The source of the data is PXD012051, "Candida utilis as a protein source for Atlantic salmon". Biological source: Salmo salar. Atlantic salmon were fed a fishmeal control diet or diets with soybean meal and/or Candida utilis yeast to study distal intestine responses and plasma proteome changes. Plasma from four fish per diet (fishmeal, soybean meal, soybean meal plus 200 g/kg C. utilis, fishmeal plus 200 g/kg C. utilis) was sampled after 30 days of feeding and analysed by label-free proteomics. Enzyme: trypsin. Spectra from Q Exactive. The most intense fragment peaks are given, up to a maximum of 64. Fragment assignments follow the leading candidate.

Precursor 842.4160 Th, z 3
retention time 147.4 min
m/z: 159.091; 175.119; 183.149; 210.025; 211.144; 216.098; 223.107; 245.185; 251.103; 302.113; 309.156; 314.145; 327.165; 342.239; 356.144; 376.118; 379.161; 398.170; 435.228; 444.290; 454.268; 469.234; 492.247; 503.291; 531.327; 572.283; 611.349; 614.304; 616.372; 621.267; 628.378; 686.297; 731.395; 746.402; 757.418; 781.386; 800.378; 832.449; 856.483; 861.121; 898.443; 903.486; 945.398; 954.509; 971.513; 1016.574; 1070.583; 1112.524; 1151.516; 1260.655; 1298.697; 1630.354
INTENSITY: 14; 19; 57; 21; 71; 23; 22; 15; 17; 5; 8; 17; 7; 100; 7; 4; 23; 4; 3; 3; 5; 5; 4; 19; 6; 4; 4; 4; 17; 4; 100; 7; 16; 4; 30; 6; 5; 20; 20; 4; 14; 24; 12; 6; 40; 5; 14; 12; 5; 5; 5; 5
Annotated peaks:
* 175.119 = y1+ +R
* 444.290 = y4+ +GLV
* 531.327 = y5+ +S
* 628.378 = y6+ +P
* 757.418 = y7+ +E
* 856.483 = y8+ +V
* 971.513 = y9+ +D
* 1070.583 = y10+ +V
* 1298.697 = y12+ +DI
* 251.103 = b2+ +SY
* 398.170 = b3+ +F
* 611.349 = y6-NH3+
* 223.107 = a2+
* 309.156 = internal PQT-H2O
* 327.165 = internal PQT
* 454.268 = internal PSGLV
* 159.091 = imm(W)
Best candidate: SYFPQTWMWDIVDVEPSGLVR
Confidence in the match: fairly high
Modified residues: none | Precursor error: +6.5 ppm | Share of listed intensity explained: 36% | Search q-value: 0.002 | From protein: Complement C4-B (LOC106581002, A0A1S3NRS7) | Protein positions: 769-789 | Organism: Salmo salar | Stretches of unproven order: S1-Y2, P4-W9, D10-I11, G18-V20